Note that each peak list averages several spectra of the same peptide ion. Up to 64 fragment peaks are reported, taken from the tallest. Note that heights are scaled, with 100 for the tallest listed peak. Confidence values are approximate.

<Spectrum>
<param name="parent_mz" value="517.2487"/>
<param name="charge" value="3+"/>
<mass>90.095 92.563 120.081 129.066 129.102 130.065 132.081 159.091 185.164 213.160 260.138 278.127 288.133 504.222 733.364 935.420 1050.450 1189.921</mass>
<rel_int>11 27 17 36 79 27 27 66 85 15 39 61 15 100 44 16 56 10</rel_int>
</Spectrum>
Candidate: VLTWDSDTKPECR
Probability correct: 99%
Modifications: none
Chemical formula: C66H104N18O23S
Matched intensity: 68%
Backbone bonds with an ion: 6 of 12
Residues the ladder does not order: V1-L2, T3-W4, S6-D7, T8-K9, P10-E11, C12-R13
Matched peaks: {"W immonium": 159.091, "a2": 185.164, "b2": 213.160, "int. TW-CO": 260.138, "y2": 278.127, "int. TW": 288.133, "y4": 504.222, "y6": 733.364, "y8": 935.420, "y9": 1050.450}

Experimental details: Sample source (organism): Escherichia coli. The technique used to fragment the peptides was HCD.